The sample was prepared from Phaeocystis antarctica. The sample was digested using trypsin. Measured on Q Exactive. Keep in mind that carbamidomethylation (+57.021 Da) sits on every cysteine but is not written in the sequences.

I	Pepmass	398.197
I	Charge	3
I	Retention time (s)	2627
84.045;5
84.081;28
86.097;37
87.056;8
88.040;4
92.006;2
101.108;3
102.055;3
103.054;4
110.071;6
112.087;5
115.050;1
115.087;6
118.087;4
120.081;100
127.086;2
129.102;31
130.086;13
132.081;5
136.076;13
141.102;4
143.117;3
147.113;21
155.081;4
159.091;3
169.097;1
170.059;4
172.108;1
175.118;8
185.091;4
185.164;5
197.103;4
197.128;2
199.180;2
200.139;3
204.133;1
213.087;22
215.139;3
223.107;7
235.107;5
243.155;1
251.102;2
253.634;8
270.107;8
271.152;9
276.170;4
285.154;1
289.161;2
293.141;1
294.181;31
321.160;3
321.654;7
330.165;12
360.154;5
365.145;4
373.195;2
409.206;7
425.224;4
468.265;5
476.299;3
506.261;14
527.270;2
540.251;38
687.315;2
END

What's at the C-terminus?
Lysine, K.

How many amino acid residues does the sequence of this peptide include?
11 residues.

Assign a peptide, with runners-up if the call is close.
GGRPGDFPDFK (almost certain, 99%)

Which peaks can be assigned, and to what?
147.113  y(1)
294.181  y(2)
409.206  y(3)
506.261  y(4)
253.634  y(4)++
115.050  b(2)
271.152  b(3)
425.224  b(5)
540.251  b(6)
687.315  b(7)
129.102  y(1)-H2O
130.086  y(1)-NH3
276.170  y(2)-H2O
87.056  a(2)
243.155  a(3)
127.086  int. PG-CO
155.081  int. PG
185.091  int. PD-CO
213.087  int. PD
270.107  int. PGD
360.154  int. DFP
84.081  immonium K-NH3
88.040  immonium D
101.108  immonium K
112.087  immonium R-NH3
120.081  immonium F

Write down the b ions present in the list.
b2, b3, b5, b6 and b7.

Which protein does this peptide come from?
Uncharacterized protein (PANT1444_LOCUS19382, A0A7S0I1K4), residues 145 to 155.

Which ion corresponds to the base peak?
Peak m/z 120.081 -> immonium F: the immonium ion of phenylalanine.

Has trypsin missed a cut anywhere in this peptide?
Zero missed sites.